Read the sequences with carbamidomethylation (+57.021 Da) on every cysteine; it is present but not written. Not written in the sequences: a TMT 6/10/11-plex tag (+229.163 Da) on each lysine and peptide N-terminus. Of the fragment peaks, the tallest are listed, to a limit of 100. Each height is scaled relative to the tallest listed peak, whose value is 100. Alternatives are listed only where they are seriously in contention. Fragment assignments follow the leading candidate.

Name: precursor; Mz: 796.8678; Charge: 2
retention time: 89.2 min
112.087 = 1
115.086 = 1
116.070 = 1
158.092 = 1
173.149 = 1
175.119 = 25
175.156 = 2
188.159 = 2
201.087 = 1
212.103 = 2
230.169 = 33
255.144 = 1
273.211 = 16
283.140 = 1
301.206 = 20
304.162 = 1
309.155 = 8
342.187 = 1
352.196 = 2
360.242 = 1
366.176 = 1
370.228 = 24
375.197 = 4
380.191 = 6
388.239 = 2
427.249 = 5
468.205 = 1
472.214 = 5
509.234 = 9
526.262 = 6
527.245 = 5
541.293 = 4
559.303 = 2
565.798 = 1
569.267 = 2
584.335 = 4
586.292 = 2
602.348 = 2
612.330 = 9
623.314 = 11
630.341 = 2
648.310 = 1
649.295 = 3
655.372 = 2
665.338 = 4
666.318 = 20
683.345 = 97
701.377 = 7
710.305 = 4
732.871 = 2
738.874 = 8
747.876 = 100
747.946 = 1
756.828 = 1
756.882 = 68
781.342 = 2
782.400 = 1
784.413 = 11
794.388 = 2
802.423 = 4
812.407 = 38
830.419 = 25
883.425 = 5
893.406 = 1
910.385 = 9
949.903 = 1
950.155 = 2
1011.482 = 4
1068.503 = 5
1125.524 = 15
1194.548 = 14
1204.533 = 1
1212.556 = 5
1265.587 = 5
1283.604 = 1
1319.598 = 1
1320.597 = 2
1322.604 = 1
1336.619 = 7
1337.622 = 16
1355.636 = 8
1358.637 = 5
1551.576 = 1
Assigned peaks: y1 +R 175.12, y2 +E 304.16, y3 +A 375.20, y5 +PN 586.29, y6 +P 683.35, y8 +AE 883.43, y10 +GA 1011.48, y11 +G 1068.50, y12 +G 1125.52, b1 +A 301.21, b2 +S(+79.97) 468.21, b6 710.31, b7 +A 781.34, b8 +E 910.39, y1-NH3 158.09, y4-NH3 472.21, y5-NH3 569.27, y6-H2O 665.34, y6-NH3 666.32, y13-H3PO4 1194.55, b2-H3PO4 370.23, b3-H3PO4 427.25, b5-H3PO4 541.29, b6-H3PO4 612.33, b8-H3PO4 812.41, a1 273.21, p-H3PO4++ 747.88, internal AE 201.09, internal PN 212.10, internal PNA 283.14, internal PPN 309.16, internal PPNA 380.19, internal PPNAE 509.23, imm. R-NH3 112.09, whole tag 230.17
Peptide call: AS(+79.97)GGGAAEPPNAER
Conf.: 0.99
Theoretical neutral mass: 1591.7195 Da | Precursor mass error: +1.0 ppm | Backbone bonds with an ion: 11 of 13 | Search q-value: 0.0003 | Organism: Chlamydomonas reinhardtii | Measured neutral mass: 1591.721 Da | Residues whose order the peaks leave open: G5-A6, P10-N11

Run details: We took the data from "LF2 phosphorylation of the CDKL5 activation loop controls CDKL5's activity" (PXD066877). Organism of origin: Chlamydomonas reinhardtii. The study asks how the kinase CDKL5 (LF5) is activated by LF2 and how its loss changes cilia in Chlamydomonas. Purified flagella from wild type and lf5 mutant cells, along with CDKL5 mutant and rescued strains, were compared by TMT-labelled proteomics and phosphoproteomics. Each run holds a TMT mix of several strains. Conditions of this sample: method: TMT 6-plex, Q Exactive Plus. Digestion was done with trypsin. The experiment used HCD for fragmentation.